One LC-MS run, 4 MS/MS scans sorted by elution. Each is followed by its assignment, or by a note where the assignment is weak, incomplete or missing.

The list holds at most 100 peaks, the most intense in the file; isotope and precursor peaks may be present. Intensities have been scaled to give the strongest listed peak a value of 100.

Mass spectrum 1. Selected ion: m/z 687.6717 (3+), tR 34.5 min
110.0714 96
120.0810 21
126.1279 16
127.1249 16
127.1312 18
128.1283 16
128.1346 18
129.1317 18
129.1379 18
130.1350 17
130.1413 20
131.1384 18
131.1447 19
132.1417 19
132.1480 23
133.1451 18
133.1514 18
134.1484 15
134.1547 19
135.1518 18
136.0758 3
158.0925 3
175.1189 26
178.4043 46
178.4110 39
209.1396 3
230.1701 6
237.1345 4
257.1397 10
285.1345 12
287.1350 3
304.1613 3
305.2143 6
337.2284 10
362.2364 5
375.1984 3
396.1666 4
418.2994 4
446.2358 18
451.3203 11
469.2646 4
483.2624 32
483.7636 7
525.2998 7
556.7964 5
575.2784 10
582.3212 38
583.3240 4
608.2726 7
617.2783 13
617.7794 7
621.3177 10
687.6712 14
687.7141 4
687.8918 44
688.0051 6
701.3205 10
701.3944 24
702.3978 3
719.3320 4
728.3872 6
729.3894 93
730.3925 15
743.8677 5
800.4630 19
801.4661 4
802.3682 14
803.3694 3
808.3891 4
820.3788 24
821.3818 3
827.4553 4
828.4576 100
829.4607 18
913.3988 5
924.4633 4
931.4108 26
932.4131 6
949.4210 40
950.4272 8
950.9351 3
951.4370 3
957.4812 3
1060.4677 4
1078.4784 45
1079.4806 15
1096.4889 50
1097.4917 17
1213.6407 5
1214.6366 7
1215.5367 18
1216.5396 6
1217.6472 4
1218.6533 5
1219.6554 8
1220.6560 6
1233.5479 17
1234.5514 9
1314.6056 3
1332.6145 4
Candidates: unassigned

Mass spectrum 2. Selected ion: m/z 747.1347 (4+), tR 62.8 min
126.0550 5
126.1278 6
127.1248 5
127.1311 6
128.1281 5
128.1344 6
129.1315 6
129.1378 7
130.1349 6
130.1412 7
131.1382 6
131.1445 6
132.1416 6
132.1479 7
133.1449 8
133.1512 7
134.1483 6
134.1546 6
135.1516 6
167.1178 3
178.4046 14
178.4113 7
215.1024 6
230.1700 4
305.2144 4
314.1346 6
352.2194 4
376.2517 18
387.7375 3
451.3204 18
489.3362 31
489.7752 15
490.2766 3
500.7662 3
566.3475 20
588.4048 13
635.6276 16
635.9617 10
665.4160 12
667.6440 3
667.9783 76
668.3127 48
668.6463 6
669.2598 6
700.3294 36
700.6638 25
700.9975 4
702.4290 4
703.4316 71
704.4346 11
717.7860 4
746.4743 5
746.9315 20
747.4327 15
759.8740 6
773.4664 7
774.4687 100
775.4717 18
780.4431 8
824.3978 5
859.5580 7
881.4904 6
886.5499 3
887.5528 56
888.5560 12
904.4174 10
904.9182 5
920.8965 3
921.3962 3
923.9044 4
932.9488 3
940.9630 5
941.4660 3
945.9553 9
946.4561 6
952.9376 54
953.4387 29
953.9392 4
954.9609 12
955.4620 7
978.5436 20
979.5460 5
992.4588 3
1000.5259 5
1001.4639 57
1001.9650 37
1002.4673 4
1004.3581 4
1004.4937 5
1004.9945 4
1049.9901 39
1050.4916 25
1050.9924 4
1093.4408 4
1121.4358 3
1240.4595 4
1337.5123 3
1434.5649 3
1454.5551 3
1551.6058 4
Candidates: not identified

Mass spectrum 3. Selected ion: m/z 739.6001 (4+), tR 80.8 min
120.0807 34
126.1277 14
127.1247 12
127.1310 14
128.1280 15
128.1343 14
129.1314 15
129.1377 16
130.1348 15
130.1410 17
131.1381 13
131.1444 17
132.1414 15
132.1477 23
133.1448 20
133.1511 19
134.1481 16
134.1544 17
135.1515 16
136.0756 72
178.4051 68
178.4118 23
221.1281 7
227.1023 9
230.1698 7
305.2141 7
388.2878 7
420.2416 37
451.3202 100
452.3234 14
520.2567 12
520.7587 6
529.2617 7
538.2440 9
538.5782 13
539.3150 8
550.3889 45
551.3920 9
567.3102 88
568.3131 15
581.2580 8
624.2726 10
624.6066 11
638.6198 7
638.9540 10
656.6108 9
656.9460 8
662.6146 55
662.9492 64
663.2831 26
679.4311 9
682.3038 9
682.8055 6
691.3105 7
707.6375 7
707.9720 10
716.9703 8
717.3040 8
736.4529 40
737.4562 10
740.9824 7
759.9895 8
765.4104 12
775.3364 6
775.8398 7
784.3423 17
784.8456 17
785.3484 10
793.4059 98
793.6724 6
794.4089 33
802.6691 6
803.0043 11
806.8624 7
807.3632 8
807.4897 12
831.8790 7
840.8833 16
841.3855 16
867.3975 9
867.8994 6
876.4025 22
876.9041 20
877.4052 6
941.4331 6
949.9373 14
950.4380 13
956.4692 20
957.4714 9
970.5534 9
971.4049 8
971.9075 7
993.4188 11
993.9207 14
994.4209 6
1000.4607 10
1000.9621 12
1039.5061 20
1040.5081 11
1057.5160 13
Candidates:
1) (+304.21)-DFPEYTFAIADEEDYAGEVK(+304.21), carrying a calcium ion in place of two protons (+37.947 Da) at an undetermined site	90%
Fragment matches: 120.0807 -> Imm-F; 126.1277 -> reporter ion; 127.1247 -> reporter ion; 127.1310 -> reporter ion; 128.1280 -> reporter ion; 128.1343 -> reporter ion; 129.1314 -> reporter ion; 129.1377 -> reporter ion; 130.1348 -> reporter ion; 130.1410 -> reporter ion; 131.1381 -> reporter ion; 131.1444 -> reporter ion; 132.1414 -> reporter ion; 132.1477 -> reporter ion; 133.1448 -> reporter ion; 133.1511 -> reporter ion; 134.1481 -> reporter ion; 134.1544 -> reporter ion; 135.1515 -> reporter ion; 136.0756 -> Imm-Y; 227.1023 -> int PE; 305.2141 -> tag ion; 420.2416 -> b1; 451.3202 -> y1; 452.3234 -> y1 13C; 539.3150 -> a2; 550.3889 -> y2; 551.3920 -> y2 13C; 567.3102 -> b2; 568.3131 -> b2 13C; 679.4311 -> y3; 682.3038 -> y9-H2O++; 682.8055 -> y9-H2O++ 13C; 691.3105 -> y9++; 736.4529 -> y4; 737.4562 -> y4 13C; 765.4104 -> a4; 775.3364 -> y11-H2O++; 775.8398 -> y11-H2O++ 13C; 784.3423 -> y11++; 784.8456 -> y11++ 13C; 785.3484 -> y11++ 13C2; 793.4059 -> b4; 794.4089 -> b4 13C; 807.4897 -> y5; 831.8790 -> y12-H2O++; 840.8833 -> y12++; 841.3855 -> y12++ 13C; 867.3975 -> y13-H2O++; 867.8994 -> y13-H2O++ 13C; 876.4025 -> y13++; 876.9041 -> y13++ 13C; 877.4052 -> y13++ 13C2; 949.9373 -> y14++; 950.4380 -> y14++ 13C; 956.4692 -> b5; 957.4714 -> b5 13C; 970.5534 -> y6; 1000.4607 -> y15++; 1000.9621 -> y15++ 13C; 1039.5061 -> b6-H2O; 1040.5081 -> b6-H2O 13C; 1057.5160 -> b6

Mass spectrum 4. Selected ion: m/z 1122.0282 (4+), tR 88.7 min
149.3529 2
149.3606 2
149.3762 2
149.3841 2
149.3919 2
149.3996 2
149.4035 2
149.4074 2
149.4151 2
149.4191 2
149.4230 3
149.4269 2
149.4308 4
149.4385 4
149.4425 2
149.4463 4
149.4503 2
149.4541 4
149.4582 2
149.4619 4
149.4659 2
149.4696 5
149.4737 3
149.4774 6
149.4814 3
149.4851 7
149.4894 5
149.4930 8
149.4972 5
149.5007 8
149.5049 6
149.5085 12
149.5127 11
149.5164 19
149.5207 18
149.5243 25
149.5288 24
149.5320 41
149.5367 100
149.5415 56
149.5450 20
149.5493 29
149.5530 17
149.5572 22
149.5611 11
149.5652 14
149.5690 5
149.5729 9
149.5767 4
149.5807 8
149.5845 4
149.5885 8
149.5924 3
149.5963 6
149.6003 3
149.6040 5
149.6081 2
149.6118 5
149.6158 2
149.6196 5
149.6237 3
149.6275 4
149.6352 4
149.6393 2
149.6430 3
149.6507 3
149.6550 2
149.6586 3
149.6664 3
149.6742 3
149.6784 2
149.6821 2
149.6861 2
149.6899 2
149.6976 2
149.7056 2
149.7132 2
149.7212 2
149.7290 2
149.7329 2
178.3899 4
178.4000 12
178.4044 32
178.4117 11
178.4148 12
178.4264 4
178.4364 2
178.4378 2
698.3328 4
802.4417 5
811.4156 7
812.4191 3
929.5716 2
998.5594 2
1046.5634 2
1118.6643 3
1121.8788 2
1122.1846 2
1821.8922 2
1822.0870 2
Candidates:
1) (+304.21)-YDDIPVEATGNN(+0.98)C(+57.02)PPHIESFSDVEM(+15.99)GEIIMGNIELTR with an M+1 precursor	30%
2) (+304.21)-YDDIPVEATGN(+0.98)NC(+57.02)PPHIESFSDVEM(+15.99)GEIIMGNIELTR with an M+1 precursor	25%
Fragment matches under the best match: 698.3328 -> b3; 802.4417 -> y7; 811.4156 -> b4; 812.4191 -> b4 13C; 1046.5634 -> y9

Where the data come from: Material from Homo sapiens was analysed. Digest: trypsin. The spectra come from Orbitrap Fusion Lumos, and fragmentation was by HCD.